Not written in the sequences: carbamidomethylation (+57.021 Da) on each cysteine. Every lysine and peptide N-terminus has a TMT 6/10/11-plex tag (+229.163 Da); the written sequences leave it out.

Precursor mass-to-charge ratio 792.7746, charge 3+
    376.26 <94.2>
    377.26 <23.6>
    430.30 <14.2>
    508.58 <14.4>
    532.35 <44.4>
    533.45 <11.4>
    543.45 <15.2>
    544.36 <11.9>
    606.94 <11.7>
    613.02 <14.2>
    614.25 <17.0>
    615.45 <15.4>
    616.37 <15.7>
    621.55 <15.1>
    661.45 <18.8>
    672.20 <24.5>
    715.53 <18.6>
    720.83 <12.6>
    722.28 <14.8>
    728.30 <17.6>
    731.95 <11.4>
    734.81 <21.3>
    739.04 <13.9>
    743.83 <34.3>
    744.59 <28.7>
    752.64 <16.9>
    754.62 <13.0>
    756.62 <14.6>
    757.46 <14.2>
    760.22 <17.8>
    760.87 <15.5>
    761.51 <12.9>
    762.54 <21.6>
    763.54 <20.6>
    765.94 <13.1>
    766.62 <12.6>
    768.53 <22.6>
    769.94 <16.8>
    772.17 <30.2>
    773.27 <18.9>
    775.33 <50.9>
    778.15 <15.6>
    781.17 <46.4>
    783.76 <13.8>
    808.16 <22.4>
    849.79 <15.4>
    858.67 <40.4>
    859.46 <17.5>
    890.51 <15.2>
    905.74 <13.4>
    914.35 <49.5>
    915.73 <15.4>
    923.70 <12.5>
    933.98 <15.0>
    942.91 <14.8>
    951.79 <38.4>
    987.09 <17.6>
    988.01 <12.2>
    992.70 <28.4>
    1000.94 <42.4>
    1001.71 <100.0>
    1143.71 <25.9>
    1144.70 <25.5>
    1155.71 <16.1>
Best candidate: SLIATAQTQSQQQTEGVK (confident)
PTMs: only the fixed ones; Formula: C95[13C]8H176N26[15N]2O35; Precursor error: -1.8 ppm; Matched intensity: 35%; Bonds covered: 11 of 17; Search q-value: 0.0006; Neutral mass: 2375.302 Da
Assignments:
    376.26 <94.2> y1
    377.26 <23.6> y1 iso1
    430.30 <14.2> b2
    508.58 <14.4> n/a
    532.35 <44.4> y3
    533.45 <11.4> y3 iso1
    543.45 <15.2> b3
    544.36 <11.9> n/a
    606.94 <11.7> n/a
    613.02 <14.2> n/a
    614.25 <17.0> n/a
    615.45 <15.4> n/a
    616.37 <15.7> n/a
    621.55 <15.1> n/a
    661.45 <18.8> y4
    672.20 <24.5> n/a
    715.53 <18.6> b5
    720.83 <12.6> n/a
    722.28 <14.8> n/a
    728.30 <17.6> n/a
    731.95 <11.4> y11^2+
    734.81 <21.3> n/a
    739.04 <13.9> n/a
    743.83 <34.3> b12^2+
    744.59 <28.7> n/a
    752.64 <16.9> n/a
    754.62 <13.0> n/a
    756.62 <14.6> n/a
    757.46 <14.2> n/a
    760.22 <17.8> n/a
    760.87 <15.5> n/a
    761.51 <12.9> n/a
    762.54 <21.6> y5
    763.54 <20.6> n/a
    765.94 <13.1> n/a
    766.62 <12.6> n/a
    768.53 <22.6> b6-18
    769.94 <16.8> n/a
    772.17 <30.2> n/a
    773.27 <18.9> n/a
    775.33 <50.9> n/a
    778.15 <15.6> n/a
    781.17 <46.4> n/a
    783.76 <13.8> n/a
    808.16 <22.4> b13^2+
    849.79 <15.4> n/a
    858.67 <40.4> b14^2+
    859.46 <17.5> n/a
    890.51 <15.2> y6
    905.74 <13.4> n/a
    914.35 <49.5> n/a
    915.73 <15.4> n/a
    923.70 <12.5> n/a
    933.98 <15.0> n/a
    942.91 <14.8> n/a
    951.79 <38.4> b16^2+
    987.09 <17.6> n/a
    988.01 <12.2> n/a
    992.70 <28.4> n/a
    1000.94 <42.4> b17^2+
    1001.71 <100.0> n/a
    1143.71 <25.9> b9
    1144.70 <25.5> n/a
    1155.71 <16.1> n/a

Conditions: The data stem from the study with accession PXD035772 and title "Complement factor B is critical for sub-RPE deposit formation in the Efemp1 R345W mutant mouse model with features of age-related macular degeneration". Organism: Mus musculus. Peptides were produced with trypsin as the protease. These are CID spectra acquired on Orbitrap Fusion Lumos. Fragment tolerance: 0.5 m/z.